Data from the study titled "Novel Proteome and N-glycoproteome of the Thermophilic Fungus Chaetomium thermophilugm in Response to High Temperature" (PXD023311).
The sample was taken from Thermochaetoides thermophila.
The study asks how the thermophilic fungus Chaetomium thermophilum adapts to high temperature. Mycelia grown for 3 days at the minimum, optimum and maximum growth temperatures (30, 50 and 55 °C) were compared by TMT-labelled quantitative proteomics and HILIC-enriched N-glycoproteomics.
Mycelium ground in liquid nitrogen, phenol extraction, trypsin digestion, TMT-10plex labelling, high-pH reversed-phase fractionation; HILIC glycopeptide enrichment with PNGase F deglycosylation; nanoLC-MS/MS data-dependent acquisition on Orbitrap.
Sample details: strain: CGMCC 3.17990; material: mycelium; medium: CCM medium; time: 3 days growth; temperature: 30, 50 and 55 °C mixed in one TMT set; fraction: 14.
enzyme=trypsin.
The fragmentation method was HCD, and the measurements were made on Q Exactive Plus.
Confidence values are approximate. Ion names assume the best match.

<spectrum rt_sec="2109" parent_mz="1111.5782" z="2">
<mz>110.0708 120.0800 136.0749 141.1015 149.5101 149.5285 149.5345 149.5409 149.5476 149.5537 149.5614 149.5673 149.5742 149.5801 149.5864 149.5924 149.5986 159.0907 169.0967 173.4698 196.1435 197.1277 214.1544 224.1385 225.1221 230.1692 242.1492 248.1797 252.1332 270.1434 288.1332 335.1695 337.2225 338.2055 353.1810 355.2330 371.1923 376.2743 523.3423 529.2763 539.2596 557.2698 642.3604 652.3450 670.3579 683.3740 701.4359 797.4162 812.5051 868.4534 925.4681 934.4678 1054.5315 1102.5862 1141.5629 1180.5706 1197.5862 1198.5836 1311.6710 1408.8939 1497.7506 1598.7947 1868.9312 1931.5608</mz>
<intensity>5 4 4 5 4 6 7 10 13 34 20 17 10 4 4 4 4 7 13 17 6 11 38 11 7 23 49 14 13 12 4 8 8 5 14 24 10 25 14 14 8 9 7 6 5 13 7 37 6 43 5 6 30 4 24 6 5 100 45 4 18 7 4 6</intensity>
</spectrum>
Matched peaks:
376.27 y1 +K[TMT6plex]
523.34 y2 +F
683.37 y3 +C[Carbamidomethyl]
797.42 y4 +N
868.45 y5 +A
1054.53 y6 +W
1141.56 y7 +S
1198.58 y8 +G
1311.67 y9 +L
1497.75 y10 +W
1598.79 y11 +T
934.47 y14++ +PAT
242.15 b2 +QL
355.23 b3 +I
1180.57 y8-H2O
925.47 y14-H2O++
224.14 b2-H2O
225.12 b2-NH3
337.22 b3-H2O
338.21 b3-NH3
214.15 a2
1102.59 prec-H2O++
141.10 internal-PA-CO
169.10 internal-PA
252.13 internal-PAT-H2O
270.14 internal-PAT
288.13 internal-TW
371.19 internal-PATT
557.27 internal-PATTW
670.36 internal-PATTWL
120.08 imm F
159.09 imm W
230.17 cleaved tag
Rank 1: QLIPATTWLGSWANC[Carbamidomethyl]FK[TMT6plex] 99%
Modified residues: carbamidomethylation on C15 and a TMT 6/10/11-plex tag on K17
Formula: C101[13C]4H157N24[15N]O26S
Calculated monoisotopic mass: 2221.1557 Da
Share of listed intensity explained: 69%
Backbone bonds with an ion: 13 of 16
Protein match: Putative transporter protein (CTHT_0019260, G0S312)
Location: 397-413
Species: Chaetomium thermophilum
Stretches of unproven order: Q1-L2, P4-T6